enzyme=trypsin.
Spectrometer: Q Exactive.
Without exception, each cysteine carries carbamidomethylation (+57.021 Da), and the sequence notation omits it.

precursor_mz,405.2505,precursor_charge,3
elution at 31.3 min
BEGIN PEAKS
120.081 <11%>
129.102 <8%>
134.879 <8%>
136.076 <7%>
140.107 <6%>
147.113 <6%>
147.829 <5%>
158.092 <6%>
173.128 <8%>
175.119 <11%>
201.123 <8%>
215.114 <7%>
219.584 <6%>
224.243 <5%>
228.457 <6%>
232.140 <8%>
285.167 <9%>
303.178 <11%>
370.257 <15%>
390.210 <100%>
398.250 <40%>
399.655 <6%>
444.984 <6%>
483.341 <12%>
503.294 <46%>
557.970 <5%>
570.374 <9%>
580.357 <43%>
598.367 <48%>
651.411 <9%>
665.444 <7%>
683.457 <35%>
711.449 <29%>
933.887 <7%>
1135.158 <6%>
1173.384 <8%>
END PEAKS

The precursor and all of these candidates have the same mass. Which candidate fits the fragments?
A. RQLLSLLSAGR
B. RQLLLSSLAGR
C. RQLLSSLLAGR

Answer A: RQLLSLLSAGR. Match counts for b and y ions: 9 for A, 7 for B and 6 for C.

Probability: 99%
Interpreted peaks: 158.09 = y1-NH3; 173.13 = internal-LS-CO; 175.12 = y1; 201.12 = internal-LS; 215.11 = y2-NH3; 232.14 = y2; 285.17 = b2; 303.18 = y3; 370.26 = a3; 390.21 = y4; 398.25 = b3; 503.29 = y5; 570.37 = a5; 580.36 = b5-H2O; 598.37 = b5; 683.46 = a6; 711.45 = b6